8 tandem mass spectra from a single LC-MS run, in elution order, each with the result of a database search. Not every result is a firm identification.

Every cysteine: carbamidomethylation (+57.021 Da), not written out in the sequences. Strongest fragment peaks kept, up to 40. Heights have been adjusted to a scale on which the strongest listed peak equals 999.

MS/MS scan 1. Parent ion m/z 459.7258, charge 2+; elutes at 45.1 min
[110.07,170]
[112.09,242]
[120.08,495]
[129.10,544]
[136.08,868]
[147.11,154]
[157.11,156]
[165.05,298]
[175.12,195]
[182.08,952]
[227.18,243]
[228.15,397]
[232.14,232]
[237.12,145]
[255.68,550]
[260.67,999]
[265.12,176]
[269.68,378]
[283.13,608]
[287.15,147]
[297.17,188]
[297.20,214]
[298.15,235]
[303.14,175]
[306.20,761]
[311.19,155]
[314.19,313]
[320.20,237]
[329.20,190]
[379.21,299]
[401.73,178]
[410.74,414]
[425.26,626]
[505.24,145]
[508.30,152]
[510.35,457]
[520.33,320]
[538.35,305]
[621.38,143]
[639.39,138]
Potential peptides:
  RAS(ph)KLTY (very strong)
Precursor error: -0.1 ppm; Share of listed intensity explained: 41%; Bond coverage: 3 of 6
Peak labels:
[110.07,170] = ?
[112.09,242] = R-NH3 immonium
[120.08,495] = ?
[129.10,544] = ?
[136.08,868] = Y immonium
[147.11,154] = ?
[157.11,156] = ?
[165.05,298] = ?
[175.12,195] = ?
[182.08,952] = y1
[227.18,243] = ?
[228.15,397] = b2
[232.14,232] = ?
[237.12,145] = ?
[255.68,550] = ?
[260.67,999] = ?
[265.12,176] = y2-H2O
[269.68,378] = b5-H3PO4(2+)
[283.13,608] = y2
[287.15,147] = ?
[297.17,188] = b3-H3PO4
[297.20,214] = ?
[298.15,235] = ?
[303.14,175] = ?
[306.20,761] = ?
[311.19,155] = ?
[314.19,313] = ?
[320.20,237] = b6-H3PO4(2+)
[329.20,190] = ?
[379.21,299] = ?
[401.73,178] = ?
[410.74,414] = prec-H3PO4(2+)
[425.26,626] = b4-H3PO4
[505.24,145] = ?
[508.30,152] = ?
[510.35,457] = ?
[520.33,320] = ?
[538.35,305] = b5-H3PO4
[621.38,143] = ?
[639.39,138] = b6-H3PO4

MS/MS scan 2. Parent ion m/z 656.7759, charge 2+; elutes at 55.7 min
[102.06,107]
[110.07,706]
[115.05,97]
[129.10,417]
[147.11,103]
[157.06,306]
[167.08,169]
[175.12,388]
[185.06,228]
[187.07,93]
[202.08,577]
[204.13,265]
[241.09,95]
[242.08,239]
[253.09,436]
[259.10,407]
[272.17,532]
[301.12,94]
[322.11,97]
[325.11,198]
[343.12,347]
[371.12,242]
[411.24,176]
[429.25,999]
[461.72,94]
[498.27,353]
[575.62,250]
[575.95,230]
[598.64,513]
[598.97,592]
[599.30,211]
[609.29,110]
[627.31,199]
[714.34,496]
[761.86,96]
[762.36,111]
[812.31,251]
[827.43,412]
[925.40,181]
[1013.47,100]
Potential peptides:
  SNGELSES(ph)PGAGK (very strong)
Precursor error: +2.2 ppm; Share of listed intensity explained: 50%; Bond coverage: 7 of 12
Peak labels:
[102.06,107] = E immonium
[110.07,706] = ?
[115.05,97] = ?
[129.10,417] = y1-H2O
[147.11,103] = y1
[157.06,306] = ?
[167.08,169] = ?
[175.12,388] = ?
[185.06,228] = b2-NH3
[187.07,93] = internal GE
[202.08,577] = b2
[204.13,265] = y2
[241.09,95] = b3-H2O
[242.08,239] = b3-NH3
[253.09,436] = ?
[259.10,407] = b3
[272.17,532] = ?
[301.12,94] = internal NGE
[322.11,97] = ?
[325.11,198] = ?
[343.12,347] = ?
[371.12,242] = b4-NH3
[411.24,176] = ?
[429.25,999] = y5
[461.72,94] = ?
[498.27,353] = y6-H3PO4
[575.62,250] = ?
[575.95,230] = ?
[598.64,513] = ?
[598.97,592] = ?
[599.30,211] = ?
[609.29,110] = ?
[627.31,199] = y7-H3PO4
[714.34,496] = y8-H3PO4
[761.86,96] = ?
[762.36,111] = ?
[812.31,251] = y8
[827.43,412] = y9-H3PO4
[925.40,181] = y9
[1013.47,100] = ?

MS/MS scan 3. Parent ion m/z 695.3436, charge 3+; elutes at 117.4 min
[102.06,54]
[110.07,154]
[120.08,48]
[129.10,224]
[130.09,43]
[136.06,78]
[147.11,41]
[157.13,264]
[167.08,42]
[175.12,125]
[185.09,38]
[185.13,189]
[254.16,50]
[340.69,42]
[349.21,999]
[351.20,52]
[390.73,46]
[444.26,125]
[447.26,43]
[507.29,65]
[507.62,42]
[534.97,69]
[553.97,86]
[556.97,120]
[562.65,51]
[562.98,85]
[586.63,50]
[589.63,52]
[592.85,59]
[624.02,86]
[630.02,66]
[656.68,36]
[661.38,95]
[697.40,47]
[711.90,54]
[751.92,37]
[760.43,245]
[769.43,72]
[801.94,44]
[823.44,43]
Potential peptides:
  ALTT(ph)PTHYKLT(ph)PRPATR (moderate)
  ALT(ph)TPTHYKLT(ph)PRPATR (very weak)
The fragments leave the site open.
Peak labels, assuming the first:
[102.06,54] = ?
[110.07,154] = H immonium
[120.08,48] = ?
[129.10,224] = ?
[130.09,43] = ?
[136.06,78] = ?
[147.11,41] = ?
[157.13,264] = a2
[167.08,42] = ?
[175.12,125] = y1
[185.09,38] = ?
[185.13,189] = b2
[254.16,50] = internal PR
[340.69,42] = y6-NH3(2+)
[349.21,999] = y6(2+)
[351.20,52] = ?
[390.73,46] = y7-H3PO4(2+)
[444.26,125] = y4
[447.26,43] = y8-H3PO4(2+)
[507.29,65] = ?
[507.62,42] = ?
[534.97,69] = ?
[553.97,86] = ?
[556.97,120] = ?
[562.65,51] = ?
[562.98,85] = ?
[586.63,50] = ?
[589.63,52] = ?
[592.85,59] = y10-H3PO4(2+)
[624.02,86] = ?
[630.02,66] = ?
[656.68,36] = ?
[661.38,95] = y11-H3PO4(2+)
[697.40,47] = y6
[711.90,54] = y12-H3PO4(2+)
[751.92,37] = ?
[760.43,245] = y13-H3PO4(2+)
[769.43,72] = ?
[801.94,44] = ?
[823.44,43] = ?

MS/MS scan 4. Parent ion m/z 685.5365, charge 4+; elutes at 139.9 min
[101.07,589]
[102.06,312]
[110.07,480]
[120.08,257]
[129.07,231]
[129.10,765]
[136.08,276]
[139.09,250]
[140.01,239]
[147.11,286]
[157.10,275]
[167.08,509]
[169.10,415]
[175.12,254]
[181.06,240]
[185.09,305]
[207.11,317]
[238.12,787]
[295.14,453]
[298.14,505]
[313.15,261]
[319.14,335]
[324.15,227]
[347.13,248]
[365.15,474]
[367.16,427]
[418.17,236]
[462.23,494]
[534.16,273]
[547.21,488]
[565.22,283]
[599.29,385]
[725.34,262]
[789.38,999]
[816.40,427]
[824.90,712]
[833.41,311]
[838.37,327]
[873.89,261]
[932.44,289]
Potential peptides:
  ESS(ph)PAEPSQAGAYDRLS(ph)PHHWEK (moderate)
  ES(ph)SPAEPSQAGAYDRLS(ph)PHHWEK (very weak)
The fragments leave the site open.
Peak labels, assuming the first:
[101.07,589] = Q immonium
[102.06,312] = a1
[110.07,480] = H immonium
[120.08,257] = ?
[129.07,231] = ?
[129.10,765] = y1-H2O
[136.08,276] = Y immonium
[139.09,250] = ?
[140.01,239] = ?
[147.11,286] = y1
[157.10,275] = ?
[167.08,509] = ?
[169.10,415] = ?
[175.12,254] = ?
[181.06,240] = ?
[185.09,305] = ?
[207.11,317] = ?
[238.12,787] = ?
[295.14,453] = internal PSQ-H2O
[298.14,505] = internal PAE
[313.15,261] = internal PSQ
[319.14,335] = ?
[324.15,227] = ?
[347.13,248] = ?
[365.15,474] = ?
[367.16,427] = ?
[418.17,236] = ?
[462.23,494] = y3
[534.16,273] = b5-H2O
[547.21,488] = ?
[565.22,283] = ?
[599.29,385] = y4
[725.34,262] = ?
[789.38,999] = y13-H3PO4(2+)
[816.40,427] = ?
[824.90,712] = y14-H3PO4(2+)
[833.41,311] = y6
[838.37,327] = y13(2+)
[873.89,261] = y14(2+)
[932.44,289] = y16-H3PO4(2+)

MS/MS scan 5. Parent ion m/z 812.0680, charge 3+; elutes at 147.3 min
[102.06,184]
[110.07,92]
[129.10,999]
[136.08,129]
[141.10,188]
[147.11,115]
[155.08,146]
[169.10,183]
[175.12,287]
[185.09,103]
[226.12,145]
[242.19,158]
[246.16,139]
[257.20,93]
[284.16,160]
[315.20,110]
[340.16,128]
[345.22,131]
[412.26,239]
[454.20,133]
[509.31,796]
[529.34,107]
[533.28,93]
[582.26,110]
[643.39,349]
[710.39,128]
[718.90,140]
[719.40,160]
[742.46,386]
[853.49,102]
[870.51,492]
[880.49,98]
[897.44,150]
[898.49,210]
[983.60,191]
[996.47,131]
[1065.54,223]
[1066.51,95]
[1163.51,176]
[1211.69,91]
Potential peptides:
  LKSPVLSNTTTEPASTMS(ph)PPPAK (moderate)
  LKSPVLSNTTTEPAST(ph)MSPPPAK (very weak)
  LKSPVLSNTTTEPAS(ph)TMSPPPAK (very weak)
The fragments leave the site open.
Peak labels, assuming the first:
[102.06,184] = E immonium
[110.07,92] = ?
[129.10,999] = y1-H2O
[136.08,129] = ?
[141.10,188] = ?
[147.11,115] = y1
[155.08,146] = ?
[169.10,183] = ?
[175.12,287] = ?
[185.09,103] = ?
[226.12,145] = ?
[242.19,158] = b2
[246.16,139] = ?
[257.20,93] = ?
[284.16,160] = internal SPV
[315.20,110] = y3
[340.16,128] = ?
[345.22,131] = ?
[412.26,239] = y4
[454.20,133] = ?
[509.31,796] = y5
[529.34,107] = ?
[533.28,93] = y11-H3PO4(2+)
[582.26,110] = y11(2+)
[643.39,349] = ?
[710.39,128] = ?
[718.90,140] = ?
[719.40,160] = ?
[742.46,386] = ?
[853.49,102] = ?
[870.51,492] = ?
[880.49,98] = ?
[897.44,150] = y9-H3PO4
[898.49,210] = ?
[983.60,191] = ?
[996.47,131] = ?
[1065.54,223] = y11-H3PO4
[1066.51,95] = ?
[1163.51,176] = y11
[1211.69,91] = ?

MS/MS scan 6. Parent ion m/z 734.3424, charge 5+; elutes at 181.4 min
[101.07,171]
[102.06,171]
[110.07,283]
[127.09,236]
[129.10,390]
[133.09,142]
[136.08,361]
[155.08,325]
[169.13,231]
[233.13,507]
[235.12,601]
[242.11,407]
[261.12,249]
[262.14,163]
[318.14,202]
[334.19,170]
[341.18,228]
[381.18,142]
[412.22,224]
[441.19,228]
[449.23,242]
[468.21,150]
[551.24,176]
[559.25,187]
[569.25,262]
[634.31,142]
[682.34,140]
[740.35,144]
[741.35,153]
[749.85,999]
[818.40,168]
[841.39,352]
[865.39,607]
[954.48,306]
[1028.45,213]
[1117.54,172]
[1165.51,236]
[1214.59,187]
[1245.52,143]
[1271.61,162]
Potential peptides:
  TS(ph)SLDTITGPYLTGQWPRDPHVHYPSCMKDK (very weak)
  TSS(ph)LDTITGPYLTGQWPRDPHVHYPSCMKDK (very weak)
  T(ph)SSLDTITGPYLTGQWPRDPHVHYPSCMKDK (very weak)
  TSSLDTITGPY(ph)LTGQWPRDPHVHYPSCMKDK (very weak)
The fragments leave the site open.
Peak labels, assuming the first:
[101.07,171] = Q immonium
[102.06,171] = ?
[110.07,283] = H immonium
[127.09,236] = ?
[129.10,390] = y1-H2O
[133.09,142] = ?
[136.08,361] = Y immonium
[155.08,325] = ?
[169.13,231] = ?
[233.13,507] = ?
[235.12,601] = ?
[242.11,407] = ?
[261.12,249] = ?
[262.14,163] = y2
[318.14,202] = internal GPY
[334.19,170] = internal PHV
[341.18,228] = ?
[381.18,142] = ?
[412.22,224] = ?
[441.19,228] = ?
[449.23,242] = ?
[468.21,150] = ?
[551.24,176] = ?
[559.25,187] = ?
[569.25,262] = ?
[634.31,142] = internal PHVHY
[682.34,140] = ?
[740.35,144] = ?
[741.35,153] = ?
[749.85,999] = y12(2+)
[818.40,168] = ?
[841.39,352] = ?
[865.39,607] = y7
[954.48,306] = ?
[1028.45,213] = y8
[1117.54,172] = ?
[1165.51,236] = y9
[1214.59,187] = ?
[1245.52,143] = ?
[1271.61,162] = ?

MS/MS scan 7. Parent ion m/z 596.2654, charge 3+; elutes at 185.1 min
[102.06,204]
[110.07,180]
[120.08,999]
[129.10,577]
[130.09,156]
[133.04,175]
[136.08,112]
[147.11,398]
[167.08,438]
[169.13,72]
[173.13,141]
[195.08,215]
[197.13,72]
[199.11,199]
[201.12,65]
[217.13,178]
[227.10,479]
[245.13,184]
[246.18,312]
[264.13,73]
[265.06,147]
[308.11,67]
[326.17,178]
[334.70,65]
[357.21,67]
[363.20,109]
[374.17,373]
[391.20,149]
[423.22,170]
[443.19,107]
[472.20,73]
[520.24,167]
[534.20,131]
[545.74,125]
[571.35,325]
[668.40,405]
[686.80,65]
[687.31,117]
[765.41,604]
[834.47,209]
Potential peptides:
  FPEFCSSPS(ph)PPVEVK (weak)
  FPEFCSS(ph)PSPPVEVK (very weak)
  FPEFCS(ph)SPSPPVEVK (very weak)
The fragments leave the site open.
Peak labels, assuming the first:
[102.06,204] = E immonium
[110.07,180] = ?
[120.08,999] = F immonium
[129.10,577] = y1-H2O
[130.09,156] = y1-NH3
[133.04,175] = C(cam) immonium
[136.08,112] = ?
[147.11,398] = y1
[167.08,438] = ?
[169.13,72] = internal PV-CO
[173.13,141] = ?
[195.08,215] = ?
[197.13,72] = internal PV
[199.11,199] = internal PE-CO
[201.12,65] = ?
[217.13,178] = a2
[227.10,479] = internal PE
[245.13,184] = b2
[246.18,312] = y2
[264.13,73] = ?
[265.06,147] = internal PS(ph)
[308.11,67] = internal FC
[326.17,178] = internal PVE
[334.70,65] = y6(2+)
[357.21,67] = y3-H2O
[363.20,109] = ?
[374.17,373] = b3
[391.20,149] = ?
[423.22,170] = internal PPVE
[443.19,107] = ?
[472.20,73] = ?
[520.24,167] = ?
[534.20,131] = internal PEFC
[545.74,125] = ?
[571.35,325] = y5
[668.40,405] = y6
[686.80,65] = ?
[687.31,117] = ?
[765.41,604] = ?
[834.47,209] = y8-H3PO4

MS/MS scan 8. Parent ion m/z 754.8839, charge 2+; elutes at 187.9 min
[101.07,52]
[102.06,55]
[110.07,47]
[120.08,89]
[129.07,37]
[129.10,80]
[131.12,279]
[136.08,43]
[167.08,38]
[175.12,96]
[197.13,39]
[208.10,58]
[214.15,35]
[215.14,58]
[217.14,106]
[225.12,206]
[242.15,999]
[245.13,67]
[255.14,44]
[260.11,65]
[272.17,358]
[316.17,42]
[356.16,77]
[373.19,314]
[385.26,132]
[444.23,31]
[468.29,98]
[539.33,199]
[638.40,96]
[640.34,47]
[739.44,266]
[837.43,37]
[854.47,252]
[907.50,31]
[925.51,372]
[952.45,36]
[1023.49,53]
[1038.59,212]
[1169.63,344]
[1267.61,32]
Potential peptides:
  IQMLADTVAT(ph)LPR (very strong)
Precursor error: +4.2 ppm; Share of listed intensity explained: 83%; Bond coverage: 7 of 12; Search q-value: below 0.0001
Peak labels:
[101.07,52] = Q immonium
[102.06,55] = ?
[110.07,47] = ?
[120.08,89] = ?
[129.07,37] = ?
[129.10,80] = ?
[131.12,279] = ?
[136.08,43] = ?
[167.08,38] = ?
[175.12,96] = y1
[197.13,39] = ?
[208.10,58] = ?
[214.15,35] = a2
[215.14,58] = ?
[217.14,106] = internal ML-CO
[225.12,206] = b2-NH3
[242.15,999] = b2
[245.13,67] = internal ML
[255.14,44] = y2-NH3
[260.11,65] = internal QM
[272.17,358] = y2
[316.17,42] = internal MLA
[356.16,77] = b3-NH3
[373.19,314] = b3
[385.26,132] = y3
[444.23,31] = internal QMLA
[468.29,98] = y4-H3PO4
[539.33,199] = y5-H3PO4
[638.40,96] = y6-H3PO4
[640.34,47] = ?
[739.44,266] = y7-H3PO4
[837.43,37] = ?
[854.47,252] = y8-H3PO4
[907.50,31] = ?
[925.51,372] = y9-H3PO4
[952.45,36] = y8
[1023.49,53] = y9
[1038.59,212] = y10-H3PO4
[1169.63,344] = y11-H3PO4
[1267.61,32] = y11

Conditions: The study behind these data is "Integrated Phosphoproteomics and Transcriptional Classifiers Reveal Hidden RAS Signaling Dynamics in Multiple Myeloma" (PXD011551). The sample derives from Homo sapiens. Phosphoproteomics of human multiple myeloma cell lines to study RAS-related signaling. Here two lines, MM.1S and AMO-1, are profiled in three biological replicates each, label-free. Conditions of this sample: health: multiple myeloma; strain: AMO-1; extract: phosphopeptide enrichment (Fe3+-IMAC). Proteins were digested with trypsin. Note that the data were acquired on Q Exactive Plus with HCD fragmentation.